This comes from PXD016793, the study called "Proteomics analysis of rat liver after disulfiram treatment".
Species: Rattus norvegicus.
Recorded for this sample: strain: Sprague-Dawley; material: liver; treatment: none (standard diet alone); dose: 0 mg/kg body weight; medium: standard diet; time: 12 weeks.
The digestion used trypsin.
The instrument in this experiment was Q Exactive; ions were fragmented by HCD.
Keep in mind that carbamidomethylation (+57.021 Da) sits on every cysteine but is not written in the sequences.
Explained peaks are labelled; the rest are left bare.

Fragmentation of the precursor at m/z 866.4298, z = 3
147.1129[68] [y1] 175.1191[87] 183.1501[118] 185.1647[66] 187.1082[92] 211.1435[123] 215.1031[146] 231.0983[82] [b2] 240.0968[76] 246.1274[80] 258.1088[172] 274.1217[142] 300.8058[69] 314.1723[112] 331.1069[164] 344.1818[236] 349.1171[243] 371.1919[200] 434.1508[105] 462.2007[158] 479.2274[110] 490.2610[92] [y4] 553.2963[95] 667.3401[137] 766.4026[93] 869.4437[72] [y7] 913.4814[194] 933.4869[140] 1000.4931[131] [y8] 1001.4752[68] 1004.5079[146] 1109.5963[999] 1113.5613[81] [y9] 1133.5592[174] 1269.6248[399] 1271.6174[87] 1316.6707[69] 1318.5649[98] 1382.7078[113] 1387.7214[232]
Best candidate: TEQLQAHATNVGSFLMEHLSQQK (prob. 90%)
Molecular formula: C111H177N33O37S
Share of listed intensity explained: 9%
Bond coverage: 6 of 22
Observed mass: 2596.268 Da
Order not shown by the fragments: T1-E2, Q3-F14, E17-L19, S20-Q22